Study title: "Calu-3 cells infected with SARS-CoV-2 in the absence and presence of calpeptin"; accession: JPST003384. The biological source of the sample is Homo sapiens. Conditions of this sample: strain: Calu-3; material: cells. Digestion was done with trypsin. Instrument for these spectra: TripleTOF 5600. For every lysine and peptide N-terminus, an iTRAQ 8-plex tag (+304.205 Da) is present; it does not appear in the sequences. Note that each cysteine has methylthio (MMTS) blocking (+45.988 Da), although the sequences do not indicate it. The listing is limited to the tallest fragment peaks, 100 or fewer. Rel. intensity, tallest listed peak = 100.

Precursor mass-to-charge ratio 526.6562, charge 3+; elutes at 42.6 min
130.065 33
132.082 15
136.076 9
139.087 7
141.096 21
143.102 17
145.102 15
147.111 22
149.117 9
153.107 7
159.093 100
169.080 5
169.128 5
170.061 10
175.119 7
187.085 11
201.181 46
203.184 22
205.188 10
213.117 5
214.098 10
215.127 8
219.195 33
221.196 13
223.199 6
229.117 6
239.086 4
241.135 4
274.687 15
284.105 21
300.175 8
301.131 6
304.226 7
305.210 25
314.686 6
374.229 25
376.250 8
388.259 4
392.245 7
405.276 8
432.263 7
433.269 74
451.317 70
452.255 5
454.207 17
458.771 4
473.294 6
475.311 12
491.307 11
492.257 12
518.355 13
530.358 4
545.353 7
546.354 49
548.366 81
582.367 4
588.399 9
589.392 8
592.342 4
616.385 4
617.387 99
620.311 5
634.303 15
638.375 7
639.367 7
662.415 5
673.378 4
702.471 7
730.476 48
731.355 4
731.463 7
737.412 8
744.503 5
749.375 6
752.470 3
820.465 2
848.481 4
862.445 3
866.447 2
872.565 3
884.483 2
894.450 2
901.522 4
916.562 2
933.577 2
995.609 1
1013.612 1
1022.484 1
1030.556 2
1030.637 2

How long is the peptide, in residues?
Number of residues: 8.

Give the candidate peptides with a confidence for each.
1) QLALWNPK (firm)

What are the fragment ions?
[(451.317, "y1"), (548.366, "y2"), (274.687, "y2^2"), (662.415, "y3"), (848.481, "y4"), (433.269, "b1"), (546.354, "b2"), (617.387, "b3"), (730.476, "b4"), (916.562, "b5"), (530.358, "y2-18"), (405.276, "a1"), (518.355, "a2"), (589.392, "a3"), (301.131, "WN internal"), (159.093, "immonium W"), (305.210, "cleaved tag")]

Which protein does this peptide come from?
Coronin-1C (CORO1C, Q9ULV4), residues 244 to 251.

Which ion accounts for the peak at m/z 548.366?
At m/z 548.366 the ion is y2, which denotes the last 2 residues (PK), charge 1+.

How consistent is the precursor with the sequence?
The calculated m/z comes out at 526.6590, for an error of -5.3 ppm.